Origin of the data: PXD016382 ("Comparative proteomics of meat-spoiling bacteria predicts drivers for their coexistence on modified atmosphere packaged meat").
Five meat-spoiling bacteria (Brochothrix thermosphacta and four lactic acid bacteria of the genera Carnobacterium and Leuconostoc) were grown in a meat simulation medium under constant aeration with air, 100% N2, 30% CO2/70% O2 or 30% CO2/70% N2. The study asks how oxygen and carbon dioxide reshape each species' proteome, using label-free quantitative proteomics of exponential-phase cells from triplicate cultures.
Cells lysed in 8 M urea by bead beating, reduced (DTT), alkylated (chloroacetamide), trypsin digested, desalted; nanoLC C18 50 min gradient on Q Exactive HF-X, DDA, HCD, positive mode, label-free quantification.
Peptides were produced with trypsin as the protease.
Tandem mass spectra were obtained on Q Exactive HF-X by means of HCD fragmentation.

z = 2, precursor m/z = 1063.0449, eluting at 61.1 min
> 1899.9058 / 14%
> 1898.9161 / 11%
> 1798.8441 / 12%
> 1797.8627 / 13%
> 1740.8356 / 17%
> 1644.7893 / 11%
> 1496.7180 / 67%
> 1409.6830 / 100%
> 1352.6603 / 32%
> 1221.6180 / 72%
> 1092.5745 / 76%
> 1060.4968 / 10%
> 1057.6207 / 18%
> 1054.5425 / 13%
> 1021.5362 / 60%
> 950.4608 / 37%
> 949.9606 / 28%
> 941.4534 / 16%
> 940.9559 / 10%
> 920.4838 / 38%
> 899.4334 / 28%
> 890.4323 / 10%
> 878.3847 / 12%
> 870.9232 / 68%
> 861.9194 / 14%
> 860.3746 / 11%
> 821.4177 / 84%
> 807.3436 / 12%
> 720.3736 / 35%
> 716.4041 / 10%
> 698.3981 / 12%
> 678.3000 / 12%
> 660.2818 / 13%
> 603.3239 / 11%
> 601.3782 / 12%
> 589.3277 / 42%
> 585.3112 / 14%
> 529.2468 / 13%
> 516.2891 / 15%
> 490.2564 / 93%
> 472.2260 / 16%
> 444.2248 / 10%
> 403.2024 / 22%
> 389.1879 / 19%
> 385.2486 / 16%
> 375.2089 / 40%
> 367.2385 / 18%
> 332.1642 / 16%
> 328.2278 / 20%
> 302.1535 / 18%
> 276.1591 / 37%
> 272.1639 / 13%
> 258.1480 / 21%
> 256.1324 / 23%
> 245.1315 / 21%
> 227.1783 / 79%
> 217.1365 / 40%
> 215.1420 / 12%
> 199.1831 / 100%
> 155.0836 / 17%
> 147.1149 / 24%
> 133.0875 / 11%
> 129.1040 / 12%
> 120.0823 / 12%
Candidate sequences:
1) IITGPFSGMEATVTMVDVEK - near certain, 99%
Formula: C93H153N21O31S2 | Precursor mass error: +12.7 ppm | Matched intensity: 85% | Bonds covered: 16 of 19 | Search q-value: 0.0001 | Neutral mass: 2124.075 Da | Residues whose order the peaks leave open: P5-F6, D17-V18
Peak identities: 147.1149 y1, 276.1591 y2, 490.2564 y4, 589.3277 y5, 720.3736 y6, 821.4177 y7, 920.4838 y8, 1021.5362 y9, 1092.5745 y10, 1221.6180 y11, 1352.6603 y12, 1409.6830 y13, 1496.7180 y14, 1740.8356 y16, 870.9232 y16(2+), 1797.8627 y17, 899.4334 y17(2+), 1898.9161 y18, 949.9606 y18(2+), 227.1783 b2, 328.2278 b3, 385.2486 b4, 716.4041 b7, 129.1040 y1-18, 258.1480 y2-18, 861.9194 y16-18(2+), 890.4323 y17-18(2+), 940.9559 y18-18(2+), 941.4534 y18-17(2+), 367.2385 b4-18, 698.3981 b7-18, 199.1831 a2, 155.0836 int GP, 215.1420 int IT, 217.1365 int PF-28, 245.1315 int PF, 256.1324 int TGP, 272.1639 int ITG, 302.1535 int GPF, 332.1642 int PFS, 389.1879 int GPFS, 403.2024 int TGPF, 120.0823 immonium F, 950.4608 y18(2+) iso1, 1899.9058 y18 iso1